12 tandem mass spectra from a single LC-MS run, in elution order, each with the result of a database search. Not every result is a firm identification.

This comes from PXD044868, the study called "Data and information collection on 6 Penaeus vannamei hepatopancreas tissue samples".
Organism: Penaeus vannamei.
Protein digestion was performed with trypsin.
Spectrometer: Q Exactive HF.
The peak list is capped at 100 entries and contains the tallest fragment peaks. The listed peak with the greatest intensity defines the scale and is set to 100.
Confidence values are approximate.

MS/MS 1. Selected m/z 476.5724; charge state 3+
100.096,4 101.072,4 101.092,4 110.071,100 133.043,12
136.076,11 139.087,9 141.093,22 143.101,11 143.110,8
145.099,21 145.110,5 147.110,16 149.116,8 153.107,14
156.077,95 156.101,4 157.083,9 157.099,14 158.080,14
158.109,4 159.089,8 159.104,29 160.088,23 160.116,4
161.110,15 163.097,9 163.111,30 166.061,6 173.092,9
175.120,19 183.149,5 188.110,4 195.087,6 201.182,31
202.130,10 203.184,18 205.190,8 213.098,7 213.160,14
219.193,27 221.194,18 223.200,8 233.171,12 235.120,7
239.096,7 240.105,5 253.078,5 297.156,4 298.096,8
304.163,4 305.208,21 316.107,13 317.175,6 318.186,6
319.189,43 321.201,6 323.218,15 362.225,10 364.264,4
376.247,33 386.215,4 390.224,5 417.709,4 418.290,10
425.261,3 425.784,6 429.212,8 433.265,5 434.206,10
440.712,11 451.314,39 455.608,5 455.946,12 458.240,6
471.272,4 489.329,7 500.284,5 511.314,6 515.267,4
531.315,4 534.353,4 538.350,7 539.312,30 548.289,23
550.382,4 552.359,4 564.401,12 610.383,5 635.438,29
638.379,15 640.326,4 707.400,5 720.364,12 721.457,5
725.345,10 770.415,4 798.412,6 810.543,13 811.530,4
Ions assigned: 156.077 -> y1, 213.098 -> y2, 440.712 -> y7++, 362.225 -> b1, 433.265 -> b2, 548.289 -> b3, 458.240 -> b6++, 515.267 -> b7++, 195.087 -> y2-H2O, 725.345 -> PNRNWG internal, 110.071 -> H immonium, 159.089 -> W immonium, 305.208 -> cleaved tag
Suggested sequence: (+304.21)-GADPNRNWGH
Confidence: about even

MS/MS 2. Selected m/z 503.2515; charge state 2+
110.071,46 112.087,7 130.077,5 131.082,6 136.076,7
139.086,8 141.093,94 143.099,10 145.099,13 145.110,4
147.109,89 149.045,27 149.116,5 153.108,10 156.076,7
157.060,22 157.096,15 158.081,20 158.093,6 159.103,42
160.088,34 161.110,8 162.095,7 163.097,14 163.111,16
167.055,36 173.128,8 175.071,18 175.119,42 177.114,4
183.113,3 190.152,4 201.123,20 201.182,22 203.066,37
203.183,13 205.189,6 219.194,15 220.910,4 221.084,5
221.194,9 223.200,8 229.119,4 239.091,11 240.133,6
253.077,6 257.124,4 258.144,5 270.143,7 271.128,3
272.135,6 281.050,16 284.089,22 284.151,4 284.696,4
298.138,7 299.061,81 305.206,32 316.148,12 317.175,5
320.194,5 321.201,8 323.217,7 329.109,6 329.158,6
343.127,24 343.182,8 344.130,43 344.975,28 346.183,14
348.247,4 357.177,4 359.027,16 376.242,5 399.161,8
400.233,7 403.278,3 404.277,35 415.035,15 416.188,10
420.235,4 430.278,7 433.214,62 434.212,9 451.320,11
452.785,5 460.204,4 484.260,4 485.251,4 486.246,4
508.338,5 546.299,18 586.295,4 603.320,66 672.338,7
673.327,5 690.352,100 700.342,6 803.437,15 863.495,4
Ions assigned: 175.119 -> y1, 346.183 -> y3, 433.214 -> y4, 546.299 -> y5, 603.320 -> y6, 690.352 -> y7, 803.437 -> y8, 203.066 -> b2, 316.148 -> b3, 460.204 -> b5, 158.093 -> y1-NH3, 272.135 -> y2-NH3, 329.158 -> y3-NH3, 416.188 -> y4-NH3, 586.295 -> y6-NH3, 672.338 -> y7-H2O, 673.327 -> y7-NH3, 298.138 -> b3-H2O, 175.071 -> a2, 240.133 -> LSG-H2O internal, 258.144 -> LSG internal, 112.087 -> R-NH3 immonium
Suggested sequence: SDLSGISGNR
Confidence: almost certain

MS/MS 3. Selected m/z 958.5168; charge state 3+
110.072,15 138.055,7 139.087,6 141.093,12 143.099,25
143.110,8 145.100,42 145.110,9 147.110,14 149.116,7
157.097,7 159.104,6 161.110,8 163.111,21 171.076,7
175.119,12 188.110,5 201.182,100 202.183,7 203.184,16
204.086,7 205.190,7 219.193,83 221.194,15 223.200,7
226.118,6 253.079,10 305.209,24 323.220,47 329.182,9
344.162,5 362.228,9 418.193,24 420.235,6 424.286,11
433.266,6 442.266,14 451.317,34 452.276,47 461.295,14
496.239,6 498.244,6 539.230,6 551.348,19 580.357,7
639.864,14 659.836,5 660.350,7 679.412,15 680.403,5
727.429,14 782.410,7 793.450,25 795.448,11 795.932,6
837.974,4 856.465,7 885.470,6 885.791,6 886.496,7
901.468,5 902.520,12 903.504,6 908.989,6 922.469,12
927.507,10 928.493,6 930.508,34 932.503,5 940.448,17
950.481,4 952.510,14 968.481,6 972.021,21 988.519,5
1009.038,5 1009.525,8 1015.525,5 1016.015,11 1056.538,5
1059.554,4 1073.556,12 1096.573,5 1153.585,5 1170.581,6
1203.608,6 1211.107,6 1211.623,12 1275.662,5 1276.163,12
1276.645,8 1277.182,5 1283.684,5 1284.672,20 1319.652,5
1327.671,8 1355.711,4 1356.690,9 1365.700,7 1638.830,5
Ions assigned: 451.317 -> y1, 580.357 -> y2, 727.429 -> y3, 856.465 -> y4, 927.507 -> y5, 680.403 -> y6++, 972.021 -> y12++, 452.276 -> b1, 551.348 -> b2, 679.412 -> b3, 793.450 -> b4, 930.508 -> b5, 1009.038 -> b13++, 1211.623 -> b16++, 1096.573 -> b7-H2O, 1153.585 -> b8-H2O, 424.286 -> a1, 952.510 -> prec-NH3+++, 110.072 -> H immonium, 305.209 -> cleaved tag
Suggested sequence: (+304.21)-FVQNHPSGNLN(+0.98)K(+304.21)AEFEK(+304.21) as its M+1 isotope
Confidence: more likely than not
Also possible: (+304.21)-FVQNHPSGN(+0.98)LNK(+304.21)AEFEK(+304.21) as its M+1 isotope (less likely)

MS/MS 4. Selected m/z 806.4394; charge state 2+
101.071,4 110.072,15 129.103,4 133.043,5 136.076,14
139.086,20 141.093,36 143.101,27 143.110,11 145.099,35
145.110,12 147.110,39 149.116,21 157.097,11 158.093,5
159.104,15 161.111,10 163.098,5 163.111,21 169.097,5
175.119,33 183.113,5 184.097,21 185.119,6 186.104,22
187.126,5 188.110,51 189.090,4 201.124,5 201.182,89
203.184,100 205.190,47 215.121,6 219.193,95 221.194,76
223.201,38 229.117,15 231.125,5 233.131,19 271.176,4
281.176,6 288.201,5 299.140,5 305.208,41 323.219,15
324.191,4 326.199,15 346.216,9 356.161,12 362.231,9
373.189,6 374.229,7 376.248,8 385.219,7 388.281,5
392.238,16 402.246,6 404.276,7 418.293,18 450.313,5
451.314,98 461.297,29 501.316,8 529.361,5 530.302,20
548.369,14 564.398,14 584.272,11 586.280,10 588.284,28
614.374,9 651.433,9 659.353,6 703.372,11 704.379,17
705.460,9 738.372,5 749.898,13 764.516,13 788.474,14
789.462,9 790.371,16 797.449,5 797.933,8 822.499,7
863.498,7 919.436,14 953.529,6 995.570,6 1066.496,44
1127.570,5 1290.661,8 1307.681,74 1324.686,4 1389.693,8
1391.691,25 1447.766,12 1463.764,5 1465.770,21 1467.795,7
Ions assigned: 175.119 -> y1, 288.201 -> y2, 402.246 -> y3, 530.302 -> y4, 659.353 -> y5, 919.436 -> y7, 1066.496 -> y8, 749.898 -> y9++, 822.499 -> b4, 953.529 -> b5, 1324.686 -> b8, 158.093 -> y1-NH3, 271.176 -> y2-NH3, 385.219 -> y3-NH3, 529.361 -> b2-NH3, 797.449 -> prec-H2O++, 797.933 -> prec-NH3++, 101.071 -> Q immonium
Suggested sequence: IK(+304.21)FEMEQNLR
Confidence: highly likely

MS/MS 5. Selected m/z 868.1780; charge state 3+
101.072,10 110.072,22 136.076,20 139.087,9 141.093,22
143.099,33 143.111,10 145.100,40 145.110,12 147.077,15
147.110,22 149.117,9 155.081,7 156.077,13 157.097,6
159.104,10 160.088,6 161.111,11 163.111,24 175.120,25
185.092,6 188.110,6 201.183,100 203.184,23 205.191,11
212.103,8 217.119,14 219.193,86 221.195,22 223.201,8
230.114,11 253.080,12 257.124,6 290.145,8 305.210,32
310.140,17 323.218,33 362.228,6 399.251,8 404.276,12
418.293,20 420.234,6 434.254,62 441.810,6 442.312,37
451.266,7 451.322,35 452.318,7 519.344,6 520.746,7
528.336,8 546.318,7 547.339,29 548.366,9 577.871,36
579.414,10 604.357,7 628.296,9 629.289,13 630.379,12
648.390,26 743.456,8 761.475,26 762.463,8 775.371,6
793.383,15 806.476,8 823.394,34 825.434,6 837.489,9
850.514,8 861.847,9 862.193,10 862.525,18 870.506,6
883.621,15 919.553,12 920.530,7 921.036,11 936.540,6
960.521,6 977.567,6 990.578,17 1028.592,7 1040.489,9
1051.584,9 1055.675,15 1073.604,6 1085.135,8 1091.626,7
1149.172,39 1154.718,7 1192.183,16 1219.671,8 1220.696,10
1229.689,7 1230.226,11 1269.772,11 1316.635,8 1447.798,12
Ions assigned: 451.322 -> y1, 883.621 -> y2, 442.312 -> y2++, 1055.675 -> y4, 528.336 -> y4++, 1154.718 -> y5, 577.871 -> y5++, 1269.772 -> y6, 806.476 -> y9++, 870.506 -> y11++, 921.036 -> y12++, 977.567 -> y13++, 434.254 -> b1, 547.339 -> b2, 648.390 -> b3, 761.475 -> b4, 862.525 -> b5, 919.553 -> b6, 990.578 -> b7, 1091.626 -> b8, 1219.671 -> b9, 1447.798 -> b11, 630.379 -> b3-H2O, 743.456 -> b4-H2O, 1073.604 -> b8-H2O, 519.344 -> a2, 861.847 -> prec-H2O+++, 212.103 -> TGA-H2O internal, 230.114 -> TGA internal, 101.072 -> Q immonium
Suggested sequence: (+304.21)-ELTITGATQIDVGDK(+304.21)K(+304.21) as its M+1 isotope
Confidence: almost certain

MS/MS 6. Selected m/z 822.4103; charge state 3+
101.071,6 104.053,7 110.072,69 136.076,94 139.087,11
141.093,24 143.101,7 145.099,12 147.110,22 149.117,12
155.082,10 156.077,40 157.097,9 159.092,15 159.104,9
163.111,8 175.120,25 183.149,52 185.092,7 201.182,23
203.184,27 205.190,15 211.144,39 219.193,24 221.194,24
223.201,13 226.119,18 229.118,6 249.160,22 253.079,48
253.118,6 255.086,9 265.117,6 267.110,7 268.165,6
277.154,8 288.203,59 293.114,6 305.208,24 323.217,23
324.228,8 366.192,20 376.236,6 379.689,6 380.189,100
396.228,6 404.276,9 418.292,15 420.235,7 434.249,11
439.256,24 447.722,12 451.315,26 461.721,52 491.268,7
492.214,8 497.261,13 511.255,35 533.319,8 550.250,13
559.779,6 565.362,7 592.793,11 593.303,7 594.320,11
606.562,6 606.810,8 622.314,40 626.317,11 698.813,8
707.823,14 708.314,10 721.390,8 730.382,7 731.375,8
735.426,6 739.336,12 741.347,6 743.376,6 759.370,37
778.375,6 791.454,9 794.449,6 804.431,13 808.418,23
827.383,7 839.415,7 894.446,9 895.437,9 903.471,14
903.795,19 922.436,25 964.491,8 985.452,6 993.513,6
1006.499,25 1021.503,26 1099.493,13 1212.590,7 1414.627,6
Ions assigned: 156.077 -> y1, 739.336 -> y7, 1006.499 -> y10, 434.249 -> b1, 491.268 -> b2, 622.314 -> b3, 759.370 -> b4, 380.189 -> b4++, 922.436 -> b5, 461.721 -> b5++, 1021.503 -> b6, 511.255 -> b6++, 559.779 -> b7++, 730.382 -> b10++, 267.110 -> y2-NH3, 492.214 -> y4-H2O, 594.320 -> a3, 731.375 -> a4, 993.513 -> a6, 268.165 -> PGI internal, 324.228 -> PII internal, 439.256 -> PIID internal, 101.071 -> Q immonium, 104.053 -> M immonium, 110.072 -> H immonium, 136.076 -> Y immonium
Suggested sequence: (+304.21)-EGMHYVPIIDPGISAAEPQH
Confidence: highly likely

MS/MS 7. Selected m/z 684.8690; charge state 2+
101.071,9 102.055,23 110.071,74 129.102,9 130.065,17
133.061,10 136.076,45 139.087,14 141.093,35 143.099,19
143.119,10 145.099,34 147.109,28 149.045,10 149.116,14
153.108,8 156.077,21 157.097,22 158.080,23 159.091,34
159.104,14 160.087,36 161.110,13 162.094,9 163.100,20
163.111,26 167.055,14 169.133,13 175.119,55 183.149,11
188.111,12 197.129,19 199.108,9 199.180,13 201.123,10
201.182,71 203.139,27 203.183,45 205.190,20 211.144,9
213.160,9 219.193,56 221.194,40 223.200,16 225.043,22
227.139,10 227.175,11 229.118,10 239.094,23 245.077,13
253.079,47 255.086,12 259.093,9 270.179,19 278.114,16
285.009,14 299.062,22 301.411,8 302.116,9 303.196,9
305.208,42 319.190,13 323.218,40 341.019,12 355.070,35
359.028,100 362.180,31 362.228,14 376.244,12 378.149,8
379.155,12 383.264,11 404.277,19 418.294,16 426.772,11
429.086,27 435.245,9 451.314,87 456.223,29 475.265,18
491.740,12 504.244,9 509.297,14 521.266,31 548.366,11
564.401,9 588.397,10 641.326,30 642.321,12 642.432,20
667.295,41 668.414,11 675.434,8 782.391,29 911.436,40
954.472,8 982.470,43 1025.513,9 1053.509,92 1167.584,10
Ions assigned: 203.139 -> y2, 362.228 -> b1, 509.297 -> b2, 782.391 -> b5, 911.436 -> b6, 982.470 -> b7, 1053.509 -> b8, 954.472 -> a7, 1025.513 -> a8, 102.055 -> E immonium, 305.208 -> cleaved tag
Suggested sequence: (+304.21)-GFGTDEAAIIA
Confidence: highly likely

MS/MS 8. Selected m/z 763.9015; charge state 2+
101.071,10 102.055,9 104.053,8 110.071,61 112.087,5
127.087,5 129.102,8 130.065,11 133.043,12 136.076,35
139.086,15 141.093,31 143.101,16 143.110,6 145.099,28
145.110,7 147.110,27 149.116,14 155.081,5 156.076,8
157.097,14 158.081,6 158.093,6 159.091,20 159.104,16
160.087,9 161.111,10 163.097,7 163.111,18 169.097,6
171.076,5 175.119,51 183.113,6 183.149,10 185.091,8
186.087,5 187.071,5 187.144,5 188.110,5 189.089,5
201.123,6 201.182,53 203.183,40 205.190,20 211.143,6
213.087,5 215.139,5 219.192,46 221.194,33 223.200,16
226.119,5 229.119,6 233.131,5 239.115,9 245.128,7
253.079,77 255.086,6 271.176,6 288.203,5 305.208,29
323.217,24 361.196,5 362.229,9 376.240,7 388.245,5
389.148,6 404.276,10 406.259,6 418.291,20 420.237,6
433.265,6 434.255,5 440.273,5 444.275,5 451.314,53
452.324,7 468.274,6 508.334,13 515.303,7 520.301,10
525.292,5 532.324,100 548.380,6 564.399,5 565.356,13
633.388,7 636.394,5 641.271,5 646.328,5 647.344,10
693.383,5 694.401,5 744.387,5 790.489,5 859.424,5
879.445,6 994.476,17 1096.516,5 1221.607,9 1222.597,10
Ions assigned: 175.119 -> y1, 288.203 -> y2, 532.324 -> y4, 647.344 -> y5, 406.259 -> b1, 520.301 -> b2, 633.388 -> b3, 879.445 -> b5, 994.476 -> b6, 158.093 -> y1-NH3, 271.176 -> y2-NH3, 515.303 -> y4-NH3, 104.053 -> M immonium, 112.087 -> R-NH3 immonium
Suggested sequence: (+304.21)-TNIMDDPFIR as its M+1 isotope
Confidence: almost certain

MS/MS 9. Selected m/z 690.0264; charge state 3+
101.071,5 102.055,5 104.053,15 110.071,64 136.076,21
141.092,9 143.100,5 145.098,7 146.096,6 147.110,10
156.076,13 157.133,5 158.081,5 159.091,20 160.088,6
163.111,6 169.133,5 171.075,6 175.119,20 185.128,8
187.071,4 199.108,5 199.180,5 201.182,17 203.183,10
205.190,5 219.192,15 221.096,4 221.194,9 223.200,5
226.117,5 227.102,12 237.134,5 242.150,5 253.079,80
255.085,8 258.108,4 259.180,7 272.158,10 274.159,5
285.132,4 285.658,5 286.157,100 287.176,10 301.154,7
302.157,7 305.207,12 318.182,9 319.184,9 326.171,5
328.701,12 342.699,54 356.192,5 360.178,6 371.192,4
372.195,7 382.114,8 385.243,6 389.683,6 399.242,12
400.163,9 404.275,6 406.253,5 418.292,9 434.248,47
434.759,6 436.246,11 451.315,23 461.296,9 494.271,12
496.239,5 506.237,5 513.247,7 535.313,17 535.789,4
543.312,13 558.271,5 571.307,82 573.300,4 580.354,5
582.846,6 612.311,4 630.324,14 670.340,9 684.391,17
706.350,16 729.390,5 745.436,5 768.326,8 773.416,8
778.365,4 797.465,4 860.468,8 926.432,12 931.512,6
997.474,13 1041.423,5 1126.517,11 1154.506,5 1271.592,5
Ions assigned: 630.324 -> y5, 729.390 -> y6, 1271.592 -> y12, 434.248 -> b1, 571.307 -> b2, 286.157 -> b2++, 684.391 -> b3, 342.699 -> b3++, 797.465 -> b4, 399.242 -> b4++, 434.759 -> b5++, 535.789 -> b7++, 670.340 -> b10++, 612.311 -> y5-H2O, 356.192 -> y6-H2O++, 406.253 -> a1, 543.312 -> a2, 272.158 -> IAS internal, 385.243 -> IIAS internal, 102.055 -> E immonium, 110.071 -> H immonium
Suggested sequence: (+304.21)-EHIIASDGPDVHFDLV
Confidence: almost certain

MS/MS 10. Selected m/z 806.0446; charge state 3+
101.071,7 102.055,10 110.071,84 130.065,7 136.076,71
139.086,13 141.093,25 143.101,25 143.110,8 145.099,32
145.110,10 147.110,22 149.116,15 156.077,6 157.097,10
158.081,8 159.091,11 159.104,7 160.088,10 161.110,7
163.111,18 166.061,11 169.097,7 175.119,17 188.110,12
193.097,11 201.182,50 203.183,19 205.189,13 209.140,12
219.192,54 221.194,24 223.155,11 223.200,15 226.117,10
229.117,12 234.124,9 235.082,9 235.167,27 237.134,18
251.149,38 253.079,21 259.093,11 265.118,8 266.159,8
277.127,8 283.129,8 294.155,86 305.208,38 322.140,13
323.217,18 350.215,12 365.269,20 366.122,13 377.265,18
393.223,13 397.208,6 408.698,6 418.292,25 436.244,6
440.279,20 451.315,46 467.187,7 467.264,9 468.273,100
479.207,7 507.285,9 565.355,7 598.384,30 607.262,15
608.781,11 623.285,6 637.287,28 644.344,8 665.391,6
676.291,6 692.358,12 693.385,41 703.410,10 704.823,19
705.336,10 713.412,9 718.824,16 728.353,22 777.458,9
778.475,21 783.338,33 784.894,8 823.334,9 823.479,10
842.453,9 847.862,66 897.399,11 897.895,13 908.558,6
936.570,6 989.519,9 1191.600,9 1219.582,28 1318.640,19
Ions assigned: 283.129 -> y2, 436.244 -> b1, 507.285 -> b2, 644.344 -> b3, 408.698 -> b5++, 608.781 -> b9++, 637.287 -> b10++, 718.824 -> b11++, 783.338 -> b12++, 847.862 -> b13++, 897.399 -> b14++, 102.055 -> y1-H2O, 265.118 -> y2-H2O, 322.140 -> y3-H2O, 110.071 -> H immonium, 136.076 -> Y immonium, 897.895 -> b14++ 13C
Suggested sequence: (+304.21)-MAHGDLDGDGYEEVIVAGYT
Confidence: almost certain

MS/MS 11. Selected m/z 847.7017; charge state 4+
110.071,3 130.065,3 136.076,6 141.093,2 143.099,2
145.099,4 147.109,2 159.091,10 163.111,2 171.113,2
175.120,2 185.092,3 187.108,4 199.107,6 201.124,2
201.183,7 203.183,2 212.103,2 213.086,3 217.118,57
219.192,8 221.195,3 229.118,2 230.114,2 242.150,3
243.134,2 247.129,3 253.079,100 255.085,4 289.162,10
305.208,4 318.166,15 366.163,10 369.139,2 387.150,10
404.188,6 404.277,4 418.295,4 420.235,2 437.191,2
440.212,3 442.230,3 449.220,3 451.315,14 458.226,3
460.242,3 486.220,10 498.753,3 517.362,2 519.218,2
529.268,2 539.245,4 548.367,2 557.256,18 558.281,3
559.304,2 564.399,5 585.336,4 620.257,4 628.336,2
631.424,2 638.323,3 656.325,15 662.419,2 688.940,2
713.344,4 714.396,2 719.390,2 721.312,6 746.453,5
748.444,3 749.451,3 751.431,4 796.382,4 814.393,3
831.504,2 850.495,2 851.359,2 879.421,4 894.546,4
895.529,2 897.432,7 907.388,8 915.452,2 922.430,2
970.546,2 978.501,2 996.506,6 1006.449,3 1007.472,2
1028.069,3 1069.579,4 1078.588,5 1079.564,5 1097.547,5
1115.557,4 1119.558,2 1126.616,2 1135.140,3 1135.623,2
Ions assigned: 175.120 -> y1, 289.162 -> y3, 404.188 -> y4, 519.218 -> y5, 620.257 -> y6, 721.312 -> y7, 907.388 -> y8, 1006.449 -> y9, 1119.558 -> y10, 404.277 -> b1, 517.362 -> b2, 631.424 -> b6++, 688.940 -> b7++, 746.453 -> b8++, 831.504 -> b10++, 970.546 -> b12++, 1028.069 -> b13++, 1078.588 -> b14++, 1135.140 -> b15++, 1069.579 -> b14-H2O++, 1126.616 -> b15-NH3++, 136.076 -> Y immonium, 159.091 -> W immonium
Suggested sequence: (+304.21)-VIQALK(+304.21)DN(+0.98)GLYDDTIIVWTTDN(+0.98)GGR
Confidence: almost certain

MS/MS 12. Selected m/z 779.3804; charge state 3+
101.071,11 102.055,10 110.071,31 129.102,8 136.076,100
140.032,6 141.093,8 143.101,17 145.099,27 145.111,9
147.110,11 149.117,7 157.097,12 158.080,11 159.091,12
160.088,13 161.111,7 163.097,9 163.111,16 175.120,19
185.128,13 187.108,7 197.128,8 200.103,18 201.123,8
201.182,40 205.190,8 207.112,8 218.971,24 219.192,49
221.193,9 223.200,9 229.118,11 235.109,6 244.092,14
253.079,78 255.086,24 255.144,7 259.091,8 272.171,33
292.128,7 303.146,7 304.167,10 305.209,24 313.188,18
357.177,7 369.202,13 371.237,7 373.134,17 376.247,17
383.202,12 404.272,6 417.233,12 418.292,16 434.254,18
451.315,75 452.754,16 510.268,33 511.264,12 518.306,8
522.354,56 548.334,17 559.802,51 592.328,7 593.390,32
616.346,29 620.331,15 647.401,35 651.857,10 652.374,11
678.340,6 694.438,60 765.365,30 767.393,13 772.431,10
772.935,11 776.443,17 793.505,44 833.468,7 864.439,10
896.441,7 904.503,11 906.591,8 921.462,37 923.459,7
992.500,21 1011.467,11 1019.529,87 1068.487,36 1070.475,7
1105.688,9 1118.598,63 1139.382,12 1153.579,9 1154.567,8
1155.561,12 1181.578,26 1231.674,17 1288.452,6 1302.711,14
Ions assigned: 175.120 -> y1, 272.171 -> y2, 371.237 -> y3, 518.306 -> y4, 678.340 -> y5, 765.365 -> y6, 864.439 -> y7, 921.462 -> y8, 992.500 -> y9, 1155.561 -> y10, 434.254 -> b1, 620.331 -> b2, 767.393 -> b3, 896.441 -> b4, 1011.467 -> b5, 1068.487 -> b6, 1181.578 -> b7, 255.144 -> y2-NH3, 592.328 -> a2, 1153.579 -> a7, 292.128 -> YAG internal, 102.055 -> E immonium, 136.076 -> Y immonium, 159.091 -> W immonium
Suggested sequence: (+304.21)-EWFEDGLYAGVSC(+57.02)FVPR
Confidence: almost certain